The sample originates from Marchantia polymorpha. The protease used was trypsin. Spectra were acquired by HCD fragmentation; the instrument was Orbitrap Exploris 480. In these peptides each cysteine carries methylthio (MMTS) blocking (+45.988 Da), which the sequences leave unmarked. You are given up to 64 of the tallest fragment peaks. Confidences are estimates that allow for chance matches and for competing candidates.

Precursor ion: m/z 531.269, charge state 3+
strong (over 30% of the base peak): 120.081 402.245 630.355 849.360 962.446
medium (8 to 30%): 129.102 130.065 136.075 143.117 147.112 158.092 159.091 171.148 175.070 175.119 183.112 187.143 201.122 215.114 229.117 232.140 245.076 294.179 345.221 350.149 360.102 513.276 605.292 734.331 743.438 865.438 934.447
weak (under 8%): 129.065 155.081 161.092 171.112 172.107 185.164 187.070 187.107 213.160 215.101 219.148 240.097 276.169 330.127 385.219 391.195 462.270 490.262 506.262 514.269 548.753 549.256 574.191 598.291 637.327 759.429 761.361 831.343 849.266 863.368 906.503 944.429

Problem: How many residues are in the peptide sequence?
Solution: Residues: 14.

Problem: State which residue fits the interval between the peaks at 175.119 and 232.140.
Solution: The residue matching the gap of 57.021 is glycine (G), residue mass 57.021.

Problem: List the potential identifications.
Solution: KFDVDEDLVEGLGR
Reliability: 99%

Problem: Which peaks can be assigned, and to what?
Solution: 175.12 = y(1), 232.14 = y(2), 345.22 = y(3), 402.25 = y(4), 630.36 = y(6), 743.44 = y(7), 276.17 = b(2), 391.20 = b(3), 490.26 = b(4), 605.29 = b(5), 734.33 = b(6), 849.36 = b(7), 962.45 = b(8), 158.09 = y(1)-NH3, 215.11 = y(2)-NH3, 385.22 = y(4)-NH3, 513.28 = y(5)-H2O, 831.34 = b(7)-H2O, 944.43 = b(8)-H2O, 462.27 = a(4), 934.45 = a(8), 143.12 = internal-GL-CO, 171.11 = internal-GL, 185.16 = internal-LV-CO, 187.07 = internal-EG, 187.11 = internal-DV-CO, 201.12 = internal-DL-CO, 213.16 = internal-LV, 215.10 = internal-DV, 229.12 = internal-DL, 245.08 = internal-DE, 330.13 = internal-DVD, 360.10 = internal-DED, 120.08 = imm(F)

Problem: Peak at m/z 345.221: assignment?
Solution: That's y(3) at m/z 345.221, in other words the last 3 residues (LGR), charge 1+.

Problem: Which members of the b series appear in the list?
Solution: b2, b3, b4, b5, b6, b7 and b8.

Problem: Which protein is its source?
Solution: Sas10 C-terminal domain-containing protein (Mp_4g18120, A0AAF6BB54), residues 13 to 26 (other genes whose proteins hold it: 1).

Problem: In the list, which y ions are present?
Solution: y1, y2, y3, y4, y6 and y7.